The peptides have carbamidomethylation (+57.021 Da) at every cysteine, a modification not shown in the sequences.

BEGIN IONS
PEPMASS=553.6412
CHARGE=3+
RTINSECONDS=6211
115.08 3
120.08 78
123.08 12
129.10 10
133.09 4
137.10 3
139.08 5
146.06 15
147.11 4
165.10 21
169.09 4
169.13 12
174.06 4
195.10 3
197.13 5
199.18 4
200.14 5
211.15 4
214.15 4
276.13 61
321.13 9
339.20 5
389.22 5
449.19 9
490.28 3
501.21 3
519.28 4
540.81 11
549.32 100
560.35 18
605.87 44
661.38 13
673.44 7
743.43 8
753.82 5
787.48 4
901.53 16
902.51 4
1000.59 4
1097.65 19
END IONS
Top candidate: (+42.01)-MFQLPVNNLGSLRK [0.99]
Modifications: acetylation on the N-terminus | Bond coverage: 10 of 13 | Protein match: Activity-dependent neuroprotector homeobox protein (ADNP, Q9H2P0) | Neutral mass: 1657.902 Da
Assignments: 120.08: Imm-F | 129.10: y1-H2O | 146.06: a1 | 147.11: y1 | 169.13: internal PV-CO | 174.06: b1 | 197.13: internal PV | 200.14: y3-NH3(2+) | 211.15: internal LP | 276.13: internal FQ | 321.13: b2 | 339.20: internal QLP | 389.22: internal FQL | 449.19: b3 | 540.81: y10-NH3(2+) | 549.32: y10(2+) | 560.35: y5 | 605.87: y11(2+) | 661.38: y12-NH3(2+) | 673.44: y6 | 743.43: y13(2+) | 787.48: y7 | 901.53: y8 | 1000.59: y9 | 1097.65: y10

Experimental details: Sample source (organism): Homo sapiens. Experimental condition: strain: U2OS; treatment: untreated; time: 0 h; extract: His10-SUMO-2 conjugate purification (denaturing). The enzyme used for digestion was trypsin. Fragmentation was carried out by HCD.